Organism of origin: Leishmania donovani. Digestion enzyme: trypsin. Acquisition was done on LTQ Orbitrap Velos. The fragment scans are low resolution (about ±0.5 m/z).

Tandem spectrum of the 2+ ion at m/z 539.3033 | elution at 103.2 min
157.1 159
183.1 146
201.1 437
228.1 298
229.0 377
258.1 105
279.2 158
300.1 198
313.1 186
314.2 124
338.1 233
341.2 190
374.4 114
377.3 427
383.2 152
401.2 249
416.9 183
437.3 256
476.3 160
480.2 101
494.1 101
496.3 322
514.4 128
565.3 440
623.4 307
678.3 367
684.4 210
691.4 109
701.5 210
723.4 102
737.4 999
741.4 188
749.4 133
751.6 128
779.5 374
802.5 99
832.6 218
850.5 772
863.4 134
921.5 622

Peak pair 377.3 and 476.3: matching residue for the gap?
Gap: 99.0 | Match: valine (V) | Residue mass: 99.1

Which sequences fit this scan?
GVAINFVTEK
Confidence: very strong

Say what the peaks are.
157.1 -> b2 | 228.1 -> b3 | 258.1 -> y2-H2O | 341.2 -> b4 | 377.3 -> y3 | 416.9 -> y7-H2O^2+ | 437.3 -> b5-H2O | 476.3 -> y4 | 623.4 -> y5 | 684.4 -> b7-NH3 | 701.5 -> b7 | 737.4 -> y6 | 802.5 -> b8 | 850.5 -> y7 | 921.5 -> y8

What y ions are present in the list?
y3, y4, y5, y6, y7 and y8.